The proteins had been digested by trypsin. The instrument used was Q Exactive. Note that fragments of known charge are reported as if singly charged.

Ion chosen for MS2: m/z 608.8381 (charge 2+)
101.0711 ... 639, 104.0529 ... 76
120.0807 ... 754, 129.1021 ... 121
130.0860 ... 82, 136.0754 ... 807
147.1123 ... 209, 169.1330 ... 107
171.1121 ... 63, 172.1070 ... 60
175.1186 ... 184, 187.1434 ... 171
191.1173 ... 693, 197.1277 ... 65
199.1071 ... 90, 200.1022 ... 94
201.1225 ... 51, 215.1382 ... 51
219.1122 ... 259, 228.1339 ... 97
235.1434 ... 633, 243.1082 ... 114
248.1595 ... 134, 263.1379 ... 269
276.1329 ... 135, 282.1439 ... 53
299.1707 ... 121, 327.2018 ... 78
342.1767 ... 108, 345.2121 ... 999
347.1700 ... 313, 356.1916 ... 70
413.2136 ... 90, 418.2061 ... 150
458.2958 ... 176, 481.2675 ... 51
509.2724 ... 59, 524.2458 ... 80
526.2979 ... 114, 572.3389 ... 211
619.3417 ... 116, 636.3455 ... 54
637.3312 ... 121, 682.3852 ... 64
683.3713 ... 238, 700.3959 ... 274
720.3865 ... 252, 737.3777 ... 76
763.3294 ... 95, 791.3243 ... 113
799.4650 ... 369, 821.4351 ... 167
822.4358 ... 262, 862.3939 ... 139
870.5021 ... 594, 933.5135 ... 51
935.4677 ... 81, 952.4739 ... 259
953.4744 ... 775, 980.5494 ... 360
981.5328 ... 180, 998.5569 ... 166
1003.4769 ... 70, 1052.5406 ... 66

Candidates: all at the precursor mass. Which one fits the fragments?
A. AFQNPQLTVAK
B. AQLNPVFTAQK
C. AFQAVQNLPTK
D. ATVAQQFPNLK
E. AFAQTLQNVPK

It is C, AFQAVQNLPTK. b and y ions with a match: 5 for A, 2 for B, 12 for C, 1 for D and 5 for E.

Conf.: almost certain, 99%
Fragment annotation: 101.0711 (imm. Q); 120.0807 (imm. F); 129.1021 (y1-H2O); 130.0860 (y1-NH3); 147.1123 (y1); 171.1121 (internal AV); 172.1070 (internal QA-CO); 191.1173 (a2); 199.1071 (internal PT); 200.1022 (internal QA); 219.1122 (b2); 228.1339 (internal VQ); 243.1082 (internal QN); 248.1595 (y2); 276.1329 (internal FQ); 299.1707 (internal QAV); 327.2018 (y3-H2O); 342.1767 (internal VQN); 345.2121 (y3); 347.1700 (b3); 356.1916 (internal QNL); 413.2136 (internal AVQN); 418.2061 (b4); 458.2958 (y4); 572.3389 (y5); 682.3852 (y6-H2O); 683.3713 (y6-NH3); 700.3959 (y6); 799.4650 (y7); 870.5021 (y8); 980.5494 (y9-H2O); 981.5328 (y9-NH3); 998.5569 (y9); 1052.5406 (b10-H2O)